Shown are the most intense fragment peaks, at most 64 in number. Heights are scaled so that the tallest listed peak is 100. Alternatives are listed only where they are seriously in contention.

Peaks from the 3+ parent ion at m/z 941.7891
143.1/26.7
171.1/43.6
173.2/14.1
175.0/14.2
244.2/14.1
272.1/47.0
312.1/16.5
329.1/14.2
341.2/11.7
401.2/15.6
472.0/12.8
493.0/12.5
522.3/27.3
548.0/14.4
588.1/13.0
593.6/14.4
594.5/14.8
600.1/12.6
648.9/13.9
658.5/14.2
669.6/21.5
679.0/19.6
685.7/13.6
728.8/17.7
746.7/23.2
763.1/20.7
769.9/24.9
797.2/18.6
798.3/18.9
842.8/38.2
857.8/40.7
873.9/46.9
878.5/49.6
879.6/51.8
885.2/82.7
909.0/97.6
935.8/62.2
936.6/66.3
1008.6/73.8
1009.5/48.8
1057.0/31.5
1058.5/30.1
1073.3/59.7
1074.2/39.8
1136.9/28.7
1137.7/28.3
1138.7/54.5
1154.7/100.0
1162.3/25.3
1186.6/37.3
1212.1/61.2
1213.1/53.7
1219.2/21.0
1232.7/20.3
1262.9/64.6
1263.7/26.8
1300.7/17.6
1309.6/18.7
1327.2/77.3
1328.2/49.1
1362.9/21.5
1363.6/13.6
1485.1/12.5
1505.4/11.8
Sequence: VAETDYEMAETQRIPSSQQHPHLR (99%)
Molecular formula: C119H187N37O41S | Monoisotopic mass: 2822.3406 Da | Mass error: +1.7 ppm | Intensity explained: 47% | Cleavages seen: 13 of 23 | Source protein: Neurofibromin PH domain-containing protein (Nf1, Q3TYD2) | Residues: 778-801 | Taxon: Mus musculus
Ion assignments:
143.1/26.7 = a2
171.1/43.6 = b2
173.2/14.1 = ?
175.0/14.2 = y1
244.2/14.1 = ?
272.1/47.0 = a3
312.1/16.5 = ?
329.1/14.2 = ?
341.2/11.7 = ?
401.2/15.6 = b4
472.0/12.8 = ?
493.0/12.5 = ?
522.3/27.3 = y4
548.0/14.4 = ?
588.1/13.0 = ?
593.6/14.4 = ?
594.5/14.8 = ?
600.1/12.6 = ?
648.9/13.9 = ?
658.5/14.2 = ?
669.6/21.5 = ?
679.0/19.6 = ?
685.7/13.6 = ?
728.8/17.7 = y12(2+)
746.7/23.2 = ?
763.1/20.7 = b13(2+)
769.9/24.9 = ?
797.2/18.6 = ?
798.3/18.9 = ?
842.8/38.2 = y14(2+)
857.8/40.7 = ?
873.9/46.9 = ?
878.5/49.6 = ?
879.6/51.8 = ?
885.2/82.7 = y22(3+)
909.0/97.6 = y23(3+)
935.8/62.2 = precursor-18(3+)
936.6/66.3 = ?
1008.6/73.8 = y17(2+)
1009.5/48.8 = ?
1057.0/31.5 = ?
1058.5/30.1 = ?
1073.3/59.7 = y18(2+)
1074.2/39.8 = ?
1136.9/28.7 = ?
1137.7/28.3 = ?
1138.7/54.5 = ?
1154.7/100.0 = y19(2+)
1162.3/25.3 = ?
1186.6/37.3 = y10
1212.1/61.2 = y20(2+)
1213.1/53.7 = ?
1219.2/21.0 = ?
1232.7/20.3 = ?
1262.9/64.6 = y21(2+)
1263.7/26.8 = ?
1300.7/17.6 = ?
1309.6/18.7 = ?
1327.2/77.3 = y22(2+)
1328.2/49.1 = ?
1362.9/21.5 = y23(2+)
1363.6/13.6 = ?
1485.1/12.5 = ?
1505.4/11.8 = ?

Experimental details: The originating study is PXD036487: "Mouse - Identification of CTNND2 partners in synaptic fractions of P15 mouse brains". Sample origin: Mus musculus. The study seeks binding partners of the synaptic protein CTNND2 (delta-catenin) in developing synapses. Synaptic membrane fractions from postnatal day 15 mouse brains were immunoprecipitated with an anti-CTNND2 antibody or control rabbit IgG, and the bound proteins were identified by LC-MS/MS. Sample conditions: strain: Swiss; material: brain synaptic membrane fraction; time: postnatal day 15. For digestion, trypsin was used. For these measurements the instrument was Orbitrap Fusion and fragmentation was done by HCD. Low-resolution MS/MS; allow 0.5 m/z on fragment masses.